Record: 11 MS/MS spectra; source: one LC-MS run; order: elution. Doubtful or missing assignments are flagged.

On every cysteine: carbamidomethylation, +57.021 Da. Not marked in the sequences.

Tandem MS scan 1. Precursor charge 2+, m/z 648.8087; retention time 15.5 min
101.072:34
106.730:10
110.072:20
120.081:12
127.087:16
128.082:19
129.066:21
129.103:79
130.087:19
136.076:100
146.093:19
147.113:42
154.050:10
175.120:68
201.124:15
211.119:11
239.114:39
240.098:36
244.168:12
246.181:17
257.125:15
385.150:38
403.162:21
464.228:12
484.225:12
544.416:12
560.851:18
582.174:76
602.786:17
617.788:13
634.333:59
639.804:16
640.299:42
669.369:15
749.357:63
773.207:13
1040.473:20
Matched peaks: nothing assigned
Suggested sequence: no reliable match
Neutral mass: 1295.603 Da

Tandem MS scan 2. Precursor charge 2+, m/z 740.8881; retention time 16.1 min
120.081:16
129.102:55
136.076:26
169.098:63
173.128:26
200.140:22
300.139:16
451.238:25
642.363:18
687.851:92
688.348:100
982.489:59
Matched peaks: 642.363 -> y6 | 982.489 -> y9 | 200.140 -> b2
Suggested sequence: AKPAMPQDSVPSPR
Probability correct: 60%
Next best: none found
Neutral mass: 1479.762 Da

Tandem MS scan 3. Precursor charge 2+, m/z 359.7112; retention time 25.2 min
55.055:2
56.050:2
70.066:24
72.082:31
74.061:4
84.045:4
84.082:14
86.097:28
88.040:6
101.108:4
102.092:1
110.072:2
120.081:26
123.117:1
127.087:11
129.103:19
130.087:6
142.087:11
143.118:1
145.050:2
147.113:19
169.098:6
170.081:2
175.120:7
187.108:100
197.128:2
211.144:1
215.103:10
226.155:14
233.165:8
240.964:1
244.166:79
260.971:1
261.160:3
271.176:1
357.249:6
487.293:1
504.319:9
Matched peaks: nothing assigned
Suggested sequence: none found
Neutral mass: 717.408 Da

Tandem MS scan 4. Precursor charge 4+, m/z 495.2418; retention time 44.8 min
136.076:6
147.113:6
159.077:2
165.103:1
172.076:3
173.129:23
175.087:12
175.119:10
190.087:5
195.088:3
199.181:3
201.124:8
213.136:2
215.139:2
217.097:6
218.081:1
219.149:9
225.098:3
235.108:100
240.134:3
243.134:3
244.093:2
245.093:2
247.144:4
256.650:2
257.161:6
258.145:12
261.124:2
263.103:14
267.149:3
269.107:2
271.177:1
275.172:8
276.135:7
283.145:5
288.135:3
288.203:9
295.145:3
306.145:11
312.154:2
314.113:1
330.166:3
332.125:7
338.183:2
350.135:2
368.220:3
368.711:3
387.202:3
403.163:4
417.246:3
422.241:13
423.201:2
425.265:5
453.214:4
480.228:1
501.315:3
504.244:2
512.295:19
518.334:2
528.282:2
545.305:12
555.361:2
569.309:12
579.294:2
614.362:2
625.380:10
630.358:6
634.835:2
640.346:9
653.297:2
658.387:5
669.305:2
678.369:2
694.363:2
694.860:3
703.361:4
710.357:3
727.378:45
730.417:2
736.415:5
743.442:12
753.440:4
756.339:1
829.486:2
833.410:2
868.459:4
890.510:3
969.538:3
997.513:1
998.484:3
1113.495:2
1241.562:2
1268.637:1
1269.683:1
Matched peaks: nothing assigned
Suggested sequence: unknown
Neutral mass: 1976.938 Da

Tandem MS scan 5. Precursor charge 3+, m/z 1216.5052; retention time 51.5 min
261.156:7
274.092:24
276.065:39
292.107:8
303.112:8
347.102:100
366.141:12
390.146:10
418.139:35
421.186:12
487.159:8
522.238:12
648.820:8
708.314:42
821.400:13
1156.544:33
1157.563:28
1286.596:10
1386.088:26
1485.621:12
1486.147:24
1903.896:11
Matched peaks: 276.065 -> b2 | 347.102 -> b3
Suggested sequence: CDAEAGQGDDYDPRELICGACSDVSRAQM[Oxidation]CPK
Probability correct: 60%
Next best: none found
Neutral mass: 3646.494 Da

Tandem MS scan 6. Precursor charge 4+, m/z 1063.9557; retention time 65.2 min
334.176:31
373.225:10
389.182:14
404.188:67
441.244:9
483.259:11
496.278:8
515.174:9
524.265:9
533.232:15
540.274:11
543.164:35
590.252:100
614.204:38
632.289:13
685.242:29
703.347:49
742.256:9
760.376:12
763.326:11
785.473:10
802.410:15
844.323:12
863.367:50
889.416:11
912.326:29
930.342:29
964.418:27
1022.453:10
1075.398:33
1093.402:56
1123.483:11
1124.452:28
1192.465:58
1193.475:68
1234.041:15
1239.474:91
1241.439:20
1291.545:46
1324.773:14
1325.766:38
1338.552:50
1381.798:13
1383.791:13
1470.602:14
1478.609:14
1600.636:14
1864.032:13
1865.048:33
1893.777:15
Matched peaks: nothing assigned
Suggested sequence: no confident match
Neutral mass: 4251.794 Da

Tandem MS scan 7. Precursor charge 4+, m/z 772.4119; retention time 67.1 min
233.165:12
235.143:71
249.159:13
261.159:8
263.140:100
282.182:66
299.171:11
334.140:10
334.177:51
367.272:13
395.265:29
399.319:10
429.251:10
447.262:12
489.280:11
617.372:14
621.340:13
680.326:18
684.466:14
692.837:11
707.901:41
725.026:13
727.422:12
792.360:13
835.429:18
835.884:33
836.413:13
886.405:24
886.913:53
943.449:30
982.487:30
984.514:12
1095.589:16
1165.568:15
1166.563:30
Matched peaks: nothing assigned
Suggested sequence: no peptide assigned
Neutral mass: 3085.618 Da

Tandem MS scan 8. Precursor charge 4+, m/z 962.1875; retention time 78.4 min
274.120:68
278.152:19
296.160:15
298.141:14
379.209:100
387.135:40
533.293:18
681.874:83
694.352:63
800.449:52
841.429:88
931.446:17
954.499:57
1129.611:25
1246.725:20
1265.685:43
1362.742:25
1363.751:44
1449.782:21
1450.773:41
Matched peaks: 379.209 -> y3 | 694.352 -> y6 | 841.429 -> y7 | 954.499 -> y8 | 1265.685 -> y11 | 1362.742 -> y12 | 681.874 -> y12 2+ | 1449.782 -> y13 | 274.120 -> b2 | 278.152 -> internal PPT-H2O | 296.160 -> internal PPT | 298.141 -> internal PAE | 387.135 -> internal PEC
Suggested sequence: SWVEETCESIDTPECPAEFESPPTLLFSLDGFR
Probability correct: 90%
Next best: none found
Intensity explained: 75%
Taxon: Mus musculus
Neutral mass: 3844.721 Da
Stretches of unproven order: S1-W2, V3-E20, P23-L25, S28-D30, G31-R33

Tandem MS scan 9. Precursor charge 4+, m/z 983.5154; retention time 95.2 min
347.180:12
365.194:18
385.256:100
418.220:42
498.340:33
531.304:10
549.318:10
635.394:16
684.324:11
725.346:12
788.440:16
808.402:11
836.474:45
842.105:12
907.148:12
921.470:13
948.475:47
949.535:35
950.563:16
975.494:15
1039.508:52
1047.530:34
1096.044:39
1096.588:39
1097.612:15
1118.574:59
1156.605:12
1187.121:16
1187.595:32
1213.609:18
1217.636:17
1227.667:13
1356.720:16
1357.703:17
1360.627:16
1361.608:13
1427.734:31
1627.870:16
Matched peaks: 385.256 -> y3 | 498.340 -> y4 | 635.394 -> y5 | 836.474 -> y7 | 1227.667 -> y10 | 1356.720 -> y11 | 1427.734 -> y12 | 1627.870 -> y14 | 365.194 -> b3 | 725.346 -> b6 | 1213.609 -> b10 | 1039.508 -> b18 2+ | 1096.044 -> b19 2+ | 347.180 -> b3-H2O | 1187.121 -> b21-H2O 2+ | 1187.595 -> b21-NH3 2+
Suggested sequence: NLHNM[Oxidation]VFIIDPVHETTAELISIAEMFLSNHIPLR
Probability correct: 90%
Next best: none found
Intensity explained: 50%
Taxon: Mus musculus
Neutral mass: 3930.032 Da
Stretches of unproven order: N1-H3, N4-V6, F7-D10, P11-E18, S21-I22, M25-L27, S28-N29, P32-R34

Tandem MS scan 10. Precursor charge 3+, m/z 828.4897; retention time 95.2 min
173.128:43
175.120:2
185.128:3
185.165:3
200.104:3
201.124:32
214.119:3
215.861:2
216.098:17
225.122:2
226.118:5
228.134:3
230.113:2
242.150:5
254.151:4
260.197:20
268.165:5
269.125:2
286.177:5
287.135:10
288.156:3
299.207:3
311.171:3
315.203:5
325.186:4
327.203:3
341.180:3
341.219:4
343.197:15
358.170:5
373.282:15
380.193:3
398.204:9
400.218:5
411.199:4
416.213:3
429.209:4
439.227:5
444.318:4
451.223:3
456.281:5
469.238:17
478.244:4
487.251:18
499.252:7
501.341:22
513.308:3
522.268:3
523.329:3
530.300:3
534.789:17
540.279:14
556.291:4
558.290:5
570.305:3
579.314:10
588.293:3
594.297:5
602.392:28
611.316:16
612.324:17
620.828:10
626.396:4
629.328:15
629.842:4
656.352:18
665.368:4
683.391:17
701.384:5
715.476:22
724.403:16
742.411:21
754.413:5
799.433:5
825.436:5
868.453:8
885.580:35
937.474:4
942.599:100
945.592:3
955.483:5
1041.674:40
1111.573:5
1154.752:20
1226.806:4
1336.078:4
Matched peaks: nothing assigned
Suggested sequence: no reliable match
Neutral mass: 2482.447 Da

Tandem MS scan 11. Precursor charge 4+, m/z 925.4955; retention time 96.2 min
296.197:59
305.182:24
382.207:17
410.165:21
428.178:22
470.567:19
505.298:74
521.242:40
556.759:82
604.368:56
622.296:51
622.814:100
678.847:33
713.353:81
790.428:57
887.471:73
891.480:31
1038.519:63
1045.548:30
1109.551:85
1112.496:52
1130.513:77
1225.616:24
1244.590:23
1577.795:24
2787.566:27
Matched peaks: 305.182 -> y3 | 505.298 -> y5 | 604.368 -> y6 | 790.428 -> y8 | 891.480 -> y9 | 1038.519 -> y10 | 1109.551 -> y11 | 887.471 -> y17 2+ | 428.178 -> b5 | 1130.513 -> b12 | 1045.548 -> y11-CH4SO | 410.165 -> b5-H2O | 1112.496 -> b12-H2O | 382.207 -> internal GQPV
Suggested sequence: DGPSAGCTIVTALLSLALGQPVLQNLAM[Oxidation]TGEVSLTGK
Probability correct: 90%
Next best: none found
Intensity explained: 55%
Taxon: Mus musculus
Neutral mass: 3697.953 Da
Stretches of unproven order: D1-A5, G6-A12, L13-Q20, P21-L26, G30-E31, S33-L34, T35-K37

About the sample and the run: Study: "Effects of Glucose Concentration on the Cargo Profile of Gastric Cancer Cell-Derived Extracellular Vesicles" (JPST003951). Material from Mus musculus was analysed. Sample conditions: strain: GAN-KP gastric cancer cells; material: extracellular vesicles from conditioned medium. Digestion protease: trypsin. Run on Q Exactive.